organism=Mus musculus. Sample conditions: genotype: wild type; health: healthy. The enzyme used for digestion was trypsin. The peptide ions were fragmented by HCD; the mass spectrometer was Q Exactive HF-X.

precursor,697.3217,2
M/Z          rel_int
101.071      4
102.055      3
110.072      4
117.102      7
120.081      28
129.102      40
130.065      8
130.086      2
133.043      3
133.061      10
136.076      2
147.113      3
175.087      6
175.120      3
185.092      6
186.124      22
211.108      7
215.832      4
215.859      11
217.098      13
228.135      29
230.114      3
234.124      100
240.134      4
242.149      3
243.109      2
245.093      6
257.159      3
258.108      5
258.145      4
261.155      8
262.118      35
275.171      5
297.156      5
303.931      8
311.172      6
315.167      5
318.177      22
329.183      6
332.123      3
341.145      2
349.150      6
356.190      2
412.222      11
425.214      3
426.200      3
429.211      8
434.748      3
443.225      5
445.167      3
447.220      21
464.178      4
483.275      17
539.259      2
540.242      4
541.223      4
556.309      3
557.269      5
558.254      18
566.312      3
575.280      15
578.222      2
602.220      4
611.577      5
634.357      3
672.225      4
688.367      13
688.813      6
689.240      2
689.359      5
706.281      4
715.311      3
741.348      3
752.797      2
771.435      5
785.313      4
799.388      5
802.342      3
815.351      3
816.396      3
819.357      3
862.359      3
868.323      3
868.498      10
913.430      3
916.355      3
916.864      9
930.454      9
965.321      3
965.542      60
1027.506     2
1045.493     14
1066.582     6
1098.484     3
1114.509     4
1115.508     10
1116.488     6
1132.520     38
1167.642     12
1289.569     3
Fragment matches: 133.061 y1 | 261.155 y2 | 318.177 y3 | 447.220 y4 | 575.280 y5 | 688.367 y6 | 930.454 y8 | 1045.493 y9 | 1132.520 y10 | 262.118 b2 | 349.150 b3 | 464.178 b4 | 578.222 b5 | 706.281 b6 | 819.357 b7 | 429.211 y4-H2O | 557.269 y5-H2O | 558.254 y5-NH3 | 799.388 y7-NH3 | 913.430 y8-NH3 | 1114.509 y10-H2O | 1115.508 y10-NH3 | 245.093 b2-NH3 | 332.123 b3-NH3 | 689.240 b6-NH3 | 802.342 b7-NH3 | 234.124 a2 | 688.813 parent-NH3 2+ | 186.124 GK internal | 230.114 QE-CO internal | 242.149 QL internal | 243.109 NQ internal | 258.108 QE internal | 297.156 EGK-H2O internal | 315.167 EGK internal | 356.190 NQL internal | 443.225 QEGK internal | 445.167 SDNQ internal | 101.071 imm. Q | 102.055 imm. E | 120.081 imm. F
ID: NFSDNQLQEGKN
Confidence: 99%
Theoretical neutral mass: 1392.6270 Da
Precursor error: +1.3 ppm
Matched intensity: 54%
Backbone bonds with an ion: 10 of 11
Protein: Transgelin-2 (Tagln2, Q9WVA4)
Position in protein: 161-172
Protein's organism: Mus musculus
Residues the ladder does not order: N1-F2